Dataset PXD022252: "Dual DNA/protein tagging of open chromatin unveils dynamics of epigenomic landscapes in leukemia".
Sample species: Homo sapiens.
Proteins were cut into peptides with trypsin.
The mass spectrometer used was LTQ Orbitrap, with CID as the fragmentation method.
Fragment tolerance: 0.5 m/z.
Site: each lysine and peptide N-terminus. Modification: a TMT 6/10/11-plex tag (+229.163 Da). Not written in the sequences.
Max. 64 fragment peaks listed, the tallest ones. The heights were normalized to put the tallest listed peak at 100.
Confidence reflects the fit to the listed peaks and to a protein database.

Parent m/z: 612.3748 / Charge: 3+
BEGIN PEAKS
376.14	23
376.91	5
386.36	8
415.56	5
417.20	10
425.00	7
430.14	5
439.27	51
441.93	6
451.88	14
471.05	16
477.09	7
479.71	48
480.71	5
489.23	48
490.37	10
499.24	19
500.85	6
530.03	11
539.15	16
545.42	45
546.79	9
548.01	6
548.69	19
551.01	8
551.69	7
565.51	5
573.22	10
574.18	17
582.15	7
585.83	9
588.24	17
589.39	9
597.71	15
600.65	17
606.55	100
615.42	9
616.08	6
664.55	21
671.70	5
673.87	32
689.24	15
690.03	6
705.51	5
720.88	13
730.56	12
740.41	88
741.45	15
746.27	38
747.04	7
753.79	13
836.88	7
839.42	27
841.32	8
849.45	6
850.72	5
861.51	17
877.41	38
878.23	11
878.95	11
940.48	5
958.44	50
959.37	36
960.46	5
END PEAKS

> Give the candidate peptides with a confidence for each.
VGILQHPDGTVLK [0.99]

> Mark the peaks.
- 376.14: y1
- 439.27: b6++
- 479.71: y7++
- 489.23: y2
- 490.37: y2 iso1
- 499.24: b3
- 545.42: b8++
- 548.69: y8++
- 574.18: b9++
- 588.24: y3
- 589.39: y3 iso1
- 606.55: parent-H2O+++
- 615.42: b10-H2O++
- 673.87: b11++
- 689.24: y4
- 730.56: b12++
- 740.41: b5
- 741.45: b5 iso1
- 746.27: y5
- 753.79: y12++
- 861.51: y6
- 877.41: b6
- 878.23: b6 iso1
- 940.48: y7-H2O
- 958.44: y7
- 959.37: y7 iso1

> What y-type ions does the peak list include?
y1, y2, y3, y4, y5, y6, y7, y8 and y12.

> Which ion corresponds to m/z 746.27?
m/z 746.27 represents y5, namely the last 5 residues (GTVLK), charge 1+.

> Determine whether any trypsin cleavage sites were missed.
The peptide contains none.

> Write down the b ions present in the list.
b3, b5, b6, b8, b9, b11 and b12.